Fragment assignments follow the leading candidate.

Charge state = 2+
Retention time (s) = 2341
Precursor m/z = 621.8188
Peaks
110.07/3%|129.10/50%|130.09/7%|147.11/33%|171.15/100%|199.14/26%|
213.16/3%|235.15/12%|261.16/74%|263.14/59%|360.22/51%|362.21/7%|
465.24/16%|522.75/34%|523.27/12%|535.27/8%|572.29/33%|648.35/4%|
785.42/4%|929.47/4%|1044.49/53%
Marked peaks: y1 at 147.11; y5 at 535.27; y6 at 648.35; y7 at 785.42; y9 at 929.47; y9^2 at 465.24; y10 at 1044.49; y10^2 at 522.75; y11^2 at 572.29; b2 at 199.14; y1-H2O at 129.10; y1-NH3 at 130.09; a2 at 171.15; Imm-H at 110.07
Proposed sequence: VVDGSHLASTEK
Posterior probability: 99%
Molecular formula: C52H87N15O20; Calculated mass: 1241.6252 Da; Explained intensity: 63%; Source protein: Transposase (PP_1865, Q877V8); Species: Pseudomonas putida; Neutral mass: 1241.623 Da; Order taken from the database: G4-S5, A8-E11

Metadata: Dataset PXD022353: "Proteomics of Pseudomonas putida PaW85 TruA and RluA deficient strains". Sample organism: Pseudomonas putida KT2440. Experimental condition: strain: PaW85 (KT2440 isogenic); material: whole cells; genotype: truA deletion; medium: M9 glucose + casamino acids; time: mid-log phase. Protease for the digest: trypsin. Tandem mass spectra were obtained on LTQ Orbitrap XL.